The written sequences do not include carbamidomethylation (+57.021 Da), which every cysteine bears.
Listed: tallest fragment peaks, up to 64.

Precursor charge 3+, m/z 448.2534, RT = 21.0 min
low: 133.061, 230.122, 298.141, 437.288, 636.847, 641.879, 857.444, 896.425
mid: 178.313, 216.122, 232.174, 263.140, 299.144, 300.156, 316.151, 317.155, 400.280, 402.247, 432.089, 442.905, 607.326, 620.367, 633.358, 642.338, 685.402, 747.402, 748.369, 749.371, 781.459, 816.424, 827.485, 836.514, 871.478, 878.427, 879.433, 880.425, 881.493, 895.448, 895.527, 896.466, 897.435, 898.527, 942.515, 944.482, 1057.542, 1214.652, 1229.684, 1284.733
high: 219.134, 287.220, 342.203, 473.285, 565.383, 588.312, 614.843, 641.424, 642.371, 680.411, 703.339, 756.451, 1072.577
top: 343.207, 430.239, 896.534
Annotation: 400.280 (z(3) +KRL), 641.424 (z(5) +LQ), 756.451 (z(6) +D), 871.478 (z(7) +D), 942.515 (z(8) +A), 1057.542 (z(9) +D), 607.326 (z(10)++ +R), 287.220 (c(2) +LR), 402.247 (c(3) +D), 473.285 (c(4) +A), 588.312 (c(5) +D), 703.339 (c(6) +D), 816.424 (c(7) +L), 944.482 (c(8) +Q), 1072.577 (c(9) +K), 614.843 (c(10)++ +R), 1214.652 (z(10)+H)
Putative IDs:
- LRDADDLQKRL (99%)
Mods: none; Theoretical neutral mass: 1341.7365 Da; Matched intensity: 29%; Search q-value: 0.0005

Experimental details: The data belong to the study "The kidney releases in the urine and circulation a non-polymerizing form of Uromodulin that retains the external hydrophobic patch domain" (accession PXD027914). Origin (species): Homo sapiens. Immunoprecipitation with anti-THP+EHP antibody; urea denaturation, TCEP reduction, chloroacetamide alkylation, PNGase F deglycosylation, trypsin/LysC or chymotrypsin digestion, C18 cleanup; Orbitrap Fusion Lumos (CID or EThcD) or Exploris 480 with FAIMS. Sample conditions: method: Orbitrap Fusion Lumos, chymotrypsin digest, EThcD. Proteolysis: chymotrypsin. Ions fragmented via EThcD.